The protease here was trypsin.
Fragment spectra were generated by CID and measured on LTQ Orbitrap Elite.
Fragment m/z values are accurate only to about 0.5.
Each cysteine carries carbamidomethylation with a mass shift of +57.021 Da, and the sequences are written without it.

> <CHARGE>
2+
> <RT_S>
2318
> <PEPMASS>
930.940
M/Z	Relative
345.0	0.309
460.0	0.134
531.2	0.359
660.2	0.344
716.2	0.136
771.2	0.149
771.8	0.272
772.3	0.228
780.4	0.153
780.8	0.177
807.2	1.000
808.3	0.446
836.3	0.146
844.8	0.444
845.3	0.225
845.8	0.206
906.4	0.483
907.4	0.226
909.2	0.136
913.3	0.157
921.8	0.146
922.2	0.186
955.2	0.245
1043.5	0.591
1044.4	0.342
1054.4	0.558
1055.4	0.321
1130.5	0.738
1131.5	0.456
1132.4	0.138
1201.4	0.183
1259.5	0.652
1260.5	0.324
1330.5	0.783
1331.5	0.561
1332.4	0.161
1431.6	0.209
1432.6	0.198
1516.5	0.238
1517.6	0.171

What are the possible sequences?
{"TAEQTAESHVFEADVAR": 0.99}

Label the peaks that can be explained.
345.0 = y3+; 460.0 = y4+; 531.2 = y5+ or b5+; 660.2 = y6+; 716.2 = y13++; 780.8 = y14++; 807.2 = y7+; 808.3 = y7+ iso1; 844.8 = y15++; 906.4 = y8+; 907.4 = y8+ iso1; 921.8 = precursor-H2O++; 955.2 = b9+; 1043.5 = y9+; 1044.4 = y9+ iso1; 1054.4 = b10+; 1055.4 = b10+ iso1; 1130.5 = y10+; 1131.5 = y10+ iso1; 1201.4 = b11+; 1259.5 = y11+; 1260.5 = y11+ iso1; 1330.5 = y12+; 1331.5 = y12+ iso1; 1431.6 = y13+; 1432.6 = y13+ iso1; 1516.5 = b14+; 1517.6 = b14+ iso1